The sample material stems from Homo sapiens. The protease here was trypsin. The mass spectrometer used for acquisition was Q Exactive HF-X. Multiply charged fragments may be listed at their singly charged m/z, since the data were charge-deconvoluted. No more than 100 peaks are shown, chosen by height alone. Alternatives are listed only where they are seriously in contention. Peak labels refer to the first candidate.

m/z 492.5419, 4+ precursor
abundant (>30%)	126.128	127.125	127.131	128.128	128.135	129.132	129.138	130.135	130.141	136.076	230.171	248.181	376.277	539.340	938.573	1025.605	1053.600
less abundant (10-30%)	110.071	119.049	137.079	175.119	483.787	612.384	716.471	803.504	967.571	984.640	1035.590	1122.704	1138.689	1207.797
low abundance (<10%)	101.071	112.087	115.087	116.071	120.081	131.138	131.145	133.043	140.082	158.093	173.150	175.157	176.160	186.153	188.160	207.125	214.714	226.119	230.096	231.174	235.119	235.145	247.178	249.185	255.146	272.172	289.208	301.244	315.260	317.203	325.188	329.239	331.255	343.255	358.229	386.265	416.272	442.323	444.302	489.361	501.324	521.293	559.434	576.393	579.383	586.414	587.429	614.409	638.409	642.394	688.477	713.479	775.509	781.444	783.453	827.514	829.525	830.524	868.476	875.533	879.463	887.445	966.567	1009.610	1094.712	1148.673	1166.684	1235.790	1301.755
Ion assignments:
376.277 y1+ +K(tmt)
539.340 y2+ +Y
638.409 y3+ +V
587.429 b1+ +(tmt)-K(tmt)
716.471 b2+ +E
803.504 b3+ +S
966.567 b4+ +Y
483.787 b4++
1053.600 b5+ +S
1166.684 b6+ +I
1035.590 b5-H2O+
1148.673 b6-H2O+
559.434 a1+
688.477 a2+
775.509 a3+
938.573 a4+
1025.605 a5+
1138.689 a6+
136.076 Y immonium
230.171 intact tag
126.128 reporter ion
127.125 reporter ion
127.131 reporter ion
128.128 reporter ion
128.135 reporter ion
129.132 reporter ion
129.138 reporter ion
130.135 reporter ion
130.141 reporter ion
131.138 reporter ion
131.145 reporter ion
137.079 Y immonium isotope
231.174 intact tag isotope
ID: (tmt)-K(tmt)ESYSIYVYK(tmt), probability 99%
Modified residues: a TMT 6/10/11-plex tag on the N-terminus, a TMT 6/10/11-plex tag on K1 and a TMT 6/10/11-plex tag on K10
Formula: C85[13C]12H150N15[15N]3O24
Theoretical neutral mass: 1966.1384 Da
Mass error: +0.0 ppm
Matched intensity: 71%
Precursor neutral mass: 1966.138 Da
Order taken from the database: none